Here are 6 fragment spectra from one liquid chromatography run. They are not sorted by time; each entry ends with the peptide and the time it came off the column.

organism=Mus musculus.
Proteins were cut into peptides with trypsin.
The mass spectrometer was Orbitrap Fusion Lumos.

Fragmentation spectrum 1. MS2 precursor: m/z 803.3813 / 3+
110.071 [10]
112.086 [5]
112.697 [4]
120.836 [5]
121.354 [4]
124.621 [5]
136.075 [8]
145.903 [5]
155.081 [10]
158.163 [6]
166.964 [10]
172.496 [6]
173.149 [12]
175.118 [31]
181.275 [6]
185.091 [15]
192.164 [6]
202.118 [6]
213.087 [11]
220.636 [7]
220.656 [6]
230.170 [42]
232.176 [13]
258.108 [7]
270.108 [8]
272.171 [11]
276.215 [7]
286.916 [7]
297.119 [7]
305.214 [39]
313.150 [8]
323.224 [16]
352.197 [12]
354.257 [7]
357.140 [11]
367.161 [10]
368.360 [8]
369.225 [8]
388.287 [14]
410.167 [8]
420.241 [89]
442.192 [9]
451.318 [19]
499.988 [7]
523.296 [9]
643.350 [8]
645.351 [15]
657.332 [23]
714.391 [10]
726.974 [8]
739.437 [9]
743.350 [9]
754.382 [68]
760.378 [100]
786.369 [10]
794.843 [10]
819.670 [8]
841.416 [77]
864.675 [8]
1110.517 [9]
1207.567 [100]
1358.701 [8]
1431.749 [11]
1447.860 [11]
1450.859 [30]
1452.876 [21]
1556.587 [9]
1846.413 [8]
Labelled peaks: 175.118 (y1 +R) | 272.171 (y2 +P) | 369.225 (y3 +P) | 657.332 (y7) | 754.382 (y8 +P) | 841.416 (y9 +S) | 1110.517 (y12 +GPD) | 1207.567 (y13 +P) | 420.241 (b1 +[TMTpro]-D) | 645.351 (b3 +PQ) | 760.378 (b4 +D) | 352.197 (y3-NH3) | 743.350 (b4-NH3) | 155.081 (PG internal) | 185.091 (PS internal) | 213.087 (DP internal) | 258.108 (QE internal) | 270.108 (GPD internal) | 313.150 (PSQ internal) | 357.140 (GPDS internal) | 367.161 (PGPD internal) | 442.192 (PSQE internal) | 112.086 (immonium R-NH3) | 305.214 (intact tag)
Best match: [TMTpro]-DPQDPSQEPGPDSPGGSSPPR, probability 99%
RT (min): 41.1

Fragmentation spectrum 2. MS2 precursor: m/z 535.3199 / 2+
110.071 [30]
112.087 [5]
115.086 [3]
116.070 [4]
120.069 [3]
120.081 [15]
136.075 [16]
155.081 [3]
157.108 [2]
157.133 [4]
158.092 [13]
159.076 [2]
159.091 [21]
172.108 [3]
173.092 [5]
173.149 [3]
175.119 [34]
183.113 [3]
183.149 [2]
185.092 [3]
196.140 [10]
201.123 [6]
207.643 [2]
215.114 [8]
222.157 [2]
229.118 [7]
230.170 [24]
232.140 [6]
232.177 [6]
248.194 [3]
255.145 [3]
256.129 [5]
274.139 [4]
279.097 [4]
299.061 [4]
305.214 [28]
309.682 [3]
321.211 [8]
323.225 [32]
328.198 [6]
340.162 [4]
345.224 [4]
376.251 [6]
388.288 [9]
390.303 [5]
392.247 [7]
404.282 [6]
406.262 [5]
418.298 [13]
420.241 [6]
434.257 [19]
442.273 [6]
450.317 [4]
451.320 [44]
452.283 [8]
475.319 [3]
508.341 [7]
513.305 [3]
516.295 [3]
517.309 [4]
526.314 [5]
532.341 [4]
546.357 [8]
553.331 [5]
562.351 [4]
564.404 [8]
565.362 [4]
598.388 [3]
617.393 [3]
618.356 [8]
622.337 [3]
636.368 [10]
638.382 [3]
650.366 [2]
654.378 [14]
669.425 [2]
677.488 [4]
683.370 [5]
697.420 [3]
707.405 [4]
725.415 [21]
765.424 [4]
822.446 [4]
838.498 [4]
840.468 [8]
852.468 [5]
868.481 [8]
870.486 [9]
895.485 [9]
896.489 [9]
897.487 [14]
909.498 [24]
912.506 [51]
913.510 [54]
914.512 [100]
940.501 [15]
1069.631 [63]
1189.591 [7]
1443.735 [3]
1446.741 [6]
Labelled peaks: 175.119 (y1 +R) | 232.140 (y2 +G) | 345.224 (y3 +L) | 517.309 (y5 +TA) | 618.356 (y6 +T) | 309.682 (y6(2+)) | 452.283 (b1 +[TMTpro]-F) | 553.331 (b2 +T) | 654.378 (b3 +T) | 725.415 (b4 +A) | 838.498 (b5 +L) | 157.108 (y1-H2O) | 158.092 (y1-NH3) | 215.114 (y2-NH3) | 328.198 (y3-NH3) | 636.368 (b3-H2O) | 707.405 (b4-H2O) | 697.420 (a4) | 526.314 (precursor-H2O(2+)) | 1069.631 (precursor) | 112.087 (immonium R-NH3) | 120.081 (immonium F) | 305.214 (intact tag)
Best match: [TMTpro]-FTTALGR, probability 99%
RT (min): 67.6

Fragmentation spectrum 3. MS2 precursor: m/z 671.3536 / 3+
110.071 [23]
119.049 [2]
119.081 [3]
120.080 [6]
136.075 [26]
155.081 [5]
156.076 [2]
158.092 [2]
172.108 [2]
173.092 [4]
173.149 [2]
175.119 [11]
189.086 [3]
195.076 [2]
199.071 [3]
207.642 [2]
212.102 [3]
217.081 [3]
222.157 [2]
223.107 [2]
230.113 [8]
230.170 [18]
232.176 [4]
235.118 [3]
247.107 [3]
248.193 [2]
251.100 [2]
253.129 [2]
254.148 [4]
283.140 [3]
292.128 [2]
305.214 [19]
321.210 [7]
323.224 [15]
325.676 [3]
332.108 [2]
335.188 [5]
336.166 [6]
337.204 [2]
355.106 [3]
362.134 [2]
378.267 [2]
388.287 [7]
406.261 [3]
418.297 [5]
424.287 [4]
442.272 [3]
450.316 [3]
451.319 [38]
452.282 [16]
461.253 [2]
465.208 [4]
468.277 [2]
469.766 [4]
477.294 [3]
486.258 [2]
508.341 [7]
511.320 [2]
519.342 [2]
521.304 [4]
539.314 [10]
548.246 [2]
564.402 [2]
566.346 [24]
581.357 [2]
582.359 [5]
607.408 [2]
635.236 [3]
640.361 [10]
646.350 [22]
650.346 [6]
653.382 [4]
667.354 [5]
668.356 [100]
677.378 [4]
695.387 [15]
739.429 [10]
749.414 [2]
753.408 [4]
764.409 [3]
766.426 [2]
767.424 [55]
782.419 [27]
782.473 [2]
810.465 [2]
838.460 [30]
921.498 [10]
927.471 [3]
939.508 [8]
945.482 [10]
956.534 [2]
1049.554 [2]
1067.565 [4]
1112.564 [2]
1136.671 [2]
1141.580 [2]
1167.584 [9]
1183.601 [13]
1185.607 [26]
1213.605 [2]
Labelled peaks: 451.319 (y1 +K[TMTpro]) | 566.346 (y2 +D) | 695.387 (y3 +E) | 782.419 (y4 +S) | 945.482 (y5 +Y) | 452.282 (b1 +[TMTpro]-F) | 539.314 (b2 +S) | 668.356 (b3 +E) | 767.424 (b4 +V) | 838.460 (b5 +A) | 939.508 (b6 +T) | 1067.565 (b7 +Q) | 677.378 (y3-H2O) | 764.409 (y4-H2O) | 927.471 (y5-H2O) | 521.304 (b2-H2O) | 650.346 (b3-H2O) | 749.414 (b4-H2O) | 921.498 (b6-H2O) | 1049.554 (b7-H2O) | 1213.605 (b8-NH3) | 424.287 (a1) | 511.320 (a2) | 640.361 (a3) | 739.429 (a4) | 810.465 (a5) | 155.081 (AT-H2O internal) | 173.092 (AT internal) | 189.086 (SE-CO internal) | 199.071 (SE-H2O internal) | 212.102 (TQ-H2O internal) | 217.081 (SE internal) | 223.107 (YS-CO internal) | 230.113 (TQ internal) | 251.100 (YS internal) | 292.128 (QY internal) | 332.108 (SED internal) | 120.080 (immonium F) | 136.075 (immonium Y) | 305.214 (intact tag)
Best match: [TMTpro]-FSEVATQYSEDK[TMTpro], probability 99%
RT (min): 76.8

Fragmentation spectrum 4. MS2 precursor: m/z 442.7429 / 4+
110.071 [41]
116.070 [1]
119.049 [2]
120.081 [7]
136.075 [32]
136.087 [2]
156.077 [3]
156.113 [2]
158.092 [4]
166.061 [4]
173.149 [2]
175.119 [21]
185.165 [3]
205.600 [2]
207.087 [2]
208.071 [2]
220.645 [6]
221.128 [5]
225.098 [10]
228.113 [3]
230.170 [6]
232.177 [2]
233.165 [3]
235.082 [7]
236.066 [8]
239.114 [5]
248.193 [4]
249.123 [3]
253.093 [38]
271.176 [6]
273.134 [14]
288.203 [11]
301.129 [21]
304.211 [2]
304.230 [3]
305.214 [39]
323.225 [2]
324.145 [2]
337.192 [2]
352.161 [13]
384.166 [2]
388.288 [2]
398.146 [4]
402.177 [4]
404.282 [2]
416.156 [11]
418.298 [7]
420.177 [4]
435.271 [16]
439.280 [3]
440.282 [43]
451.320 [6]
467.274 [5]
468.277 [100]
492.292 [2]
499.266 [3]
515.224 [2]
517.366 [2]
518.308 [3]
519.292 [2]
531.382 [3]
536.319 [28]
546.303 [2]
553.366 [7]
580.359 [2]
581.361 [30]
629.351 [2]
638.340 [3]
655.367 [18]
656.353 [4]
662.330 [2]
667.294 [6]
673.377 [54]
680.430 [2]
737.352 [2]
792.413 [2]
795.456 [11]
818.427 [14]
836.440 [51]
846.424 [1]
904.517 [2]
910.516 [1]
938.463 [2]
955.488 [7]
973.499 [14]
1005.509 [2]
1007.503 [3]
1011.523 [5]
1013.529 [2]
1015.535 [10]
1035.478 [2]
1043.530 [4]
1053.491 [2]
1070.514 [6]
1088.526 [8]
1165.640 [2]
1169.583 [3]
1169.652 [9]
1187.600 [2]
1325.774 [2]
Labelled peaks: 175.119 (y1 +R) | 288.203 (y2 +L) | 435.271 (y3 +F) | 536.319 (y4 +T) | 673.377 (y5 +H) | 337.192 (y5(2+)) | 836.440 (y6 +Y) | 973.499 (y7 +H) | 1088.526 (y8 +D) | 1187.600 (y9 +V) | 468.277 (b1 +[TMTpro]-Y) | 581.361 (b2 +L) | 680.430 (b3 +V) | 795.456 (b4 +D) | 158.092 (y1-NH3) | 271.176 (y2-NH3) | 518.308 (y4-H2O) | 519.292 (y4-NH3) | 655.367 (y5-H2O) | 656.353 (y5-NH3) | 818.427 (y6-H2O) | 955.488 (y7-H2O) | 1070.514 (y8-H2O) | 1169.583 (y9-H2O) | 440.282 (a1) | 553.366 (a2) | 221.128 (TF-CO internal) | 225.098 (DH-CO internal) | 239.114 (HT internal) | 249.123 (TF internal) | 253.093 (DH internal) | 273.134 (HY-CO internal) | 301.129 (HY internal) | 352.161 (VDH internal) | 384.166 (YHT-H2O internal) | 402.177 (YHT internal) | 416.156 (DHY internal) | 499.266 (HTFL internal) | 515.224 (VDHY internal) | 110.071 (immonium H) | 120.081 (immonium F) | 136.075 (immonium Y) | 305.214 (intact tag)
Best match: [TMTpro]-YLVDHYHTFLR, probability 99%
RT (min): 74.7

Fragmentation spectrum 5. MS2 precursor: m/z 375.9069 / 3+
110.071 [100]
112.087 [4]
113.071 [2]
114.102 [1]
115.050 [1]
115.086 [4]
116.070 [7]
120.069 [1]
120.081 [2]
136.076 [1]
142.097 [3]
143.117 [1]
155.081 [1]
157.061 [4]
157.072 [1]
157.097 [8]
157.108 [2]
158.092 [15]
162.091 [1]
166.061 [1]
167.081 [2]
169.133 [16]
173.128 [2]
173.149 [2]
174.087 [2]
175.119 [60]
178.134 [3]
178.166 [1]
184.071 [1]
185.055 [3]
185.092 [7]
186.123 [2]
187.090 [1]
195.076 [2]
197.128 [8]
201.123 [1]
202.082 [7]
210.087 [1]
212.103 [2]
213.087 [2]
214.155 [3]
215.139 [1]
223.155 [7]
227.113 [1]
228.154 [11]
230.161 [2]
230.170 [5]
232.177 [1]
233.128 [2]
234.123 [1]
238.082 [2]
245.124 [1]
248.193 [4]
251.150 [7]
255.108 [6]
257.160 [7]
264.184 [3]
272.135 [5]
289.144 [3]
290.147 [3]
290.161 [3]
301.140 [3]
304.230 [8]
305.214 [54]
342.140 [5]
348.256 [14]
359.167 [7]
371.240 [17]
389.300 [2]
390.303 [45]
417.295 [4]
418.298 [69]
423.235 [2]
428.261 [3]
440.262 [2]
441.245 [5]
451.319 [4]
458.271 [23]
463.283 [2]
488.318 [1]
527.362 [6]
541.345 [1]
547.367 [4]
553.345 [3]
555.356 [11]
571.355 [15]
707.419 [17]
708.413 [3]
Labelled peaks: 175.119 (y1 +R) | 371.240 (y3 +PV) | 186.123 (y3(2+)) | 458.271 (y4 +S) | 571.355 (y5 +L) | 708.413 (y6 +H) | 418.298 (b1 +[TMTpro]-L) | 555.356 (b2 +H) | 157.108 (y1-H2O) | 158.092 (y1-NH3) | 257.160 (y2-NH3) | 440.262 (y4-H2O) | 441.245 (y4-NH3) | 553.345 (y5-H2O) | 390.303 (a1) | 527.362 (a2) | 157.097 (SP-CO internal) | 167.081 (SP-H2O internal) | 169.133 (PV-CO internal) | 173.128 (LS-CO internal) | 185.092 (SP internal) | 197.128 (PV internal) | 201.123 (LS internal) | 223.155 (HL-CO internal) | 251.150 (HL internal) | 110.071 (immonium H) | 112.087 (immonium R-NH3) | 305.214 (intact tag)
Best match: [TMTpro]-LHLSPVR, probability 85%; or [TMTpro]-IHISPVR, probability 5%
Mass alone cannot separate the I and L versions.
RT (min): 56.3

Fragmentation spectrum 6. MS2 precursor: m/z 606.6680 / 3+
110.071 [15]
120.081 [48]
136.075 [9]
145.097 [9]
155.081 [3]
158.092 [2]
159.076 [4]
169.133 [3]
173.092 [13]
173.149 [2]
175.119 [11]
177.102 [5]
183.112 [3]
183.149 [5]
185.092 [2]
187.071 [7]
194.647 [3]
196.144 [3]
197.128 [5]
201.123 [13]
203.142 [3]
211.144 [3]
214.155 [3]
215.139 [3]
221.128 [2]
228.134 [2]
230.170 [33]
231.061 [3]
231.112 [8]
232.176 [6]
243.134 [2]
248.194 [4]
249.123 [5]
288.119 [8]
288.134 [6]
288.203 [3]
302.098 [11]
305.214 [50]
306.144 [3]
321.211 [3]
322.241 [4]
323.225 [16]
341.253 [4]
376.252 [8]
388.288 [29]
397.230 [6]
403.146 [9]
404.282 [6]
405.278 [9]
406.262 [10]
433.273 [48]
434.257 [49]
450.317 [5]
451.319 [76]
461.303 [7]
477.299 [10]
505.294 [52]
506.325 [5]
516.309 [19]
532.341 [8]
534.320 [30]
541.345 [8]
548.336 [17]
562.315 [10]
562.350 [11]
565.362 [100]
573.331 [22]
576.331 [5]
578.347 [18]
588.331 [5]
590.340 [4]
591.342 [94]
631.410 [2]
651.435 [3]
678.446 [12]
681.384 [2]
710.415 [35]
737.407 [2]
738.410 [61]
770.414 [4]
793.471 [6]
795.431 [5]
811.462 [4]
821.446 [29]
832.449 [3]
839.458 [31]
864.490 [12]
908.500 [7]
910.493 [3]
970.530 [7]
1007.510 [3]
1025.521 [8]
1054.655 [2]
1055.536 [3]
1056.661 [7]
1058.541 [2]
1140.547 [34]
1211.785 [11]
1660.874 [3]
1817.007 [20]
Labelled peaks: 451.319 (y1 +K[TMTpro]) | 565.362 (y2 +N) | 678.446 (y3 +I) | 793.471 (y4 +D) | 908.500 (y5 +D) | 433.273 (b1 +[TMTpro]-Q) | 534.320 (b2 +T) | 591.342 (b3 +G) | 738.410 (b4 +F) | 839.458 (b5 +T) | 910.493 (b6 +A) | 1025.521 (b7 +D) | 1140.547 (b8 +D) | 548.336 (y2-NH3) | 516.309 (b2-H2O) | 573.331 (b3-H2O) | 821.446 (b5-H2O) | 1007.510 (b7-H2O) | 405.278 (a1) | 506.325 (a2) | 710.415 (a4) | 811.462 (a5) | 145.097 (TA-CO internal) | 155.081 (TA-H2O internal) | 159.076 (TG internal) | 173.092 (TA internal) | 187.071 (AD internal) | 221.128 (FT-CO internal) | 228.134 (IN internal) | 231.061 (DD internal) | 231.112 (FT-H2O internal) | 249.123 (FT internal) | 288.119 (TAD internal) | 288.134 (TGF-H2O internal) | 302.098 (ADD internal) | 306.144 (TGF internal) | 403.146 (TADD internal) | 120.081 (immonium F) | 305.214 (intact tag)
Best match: [TMTpro]-QTGFTADDINK[TMTpro], probability 99%
RT (min): 67.3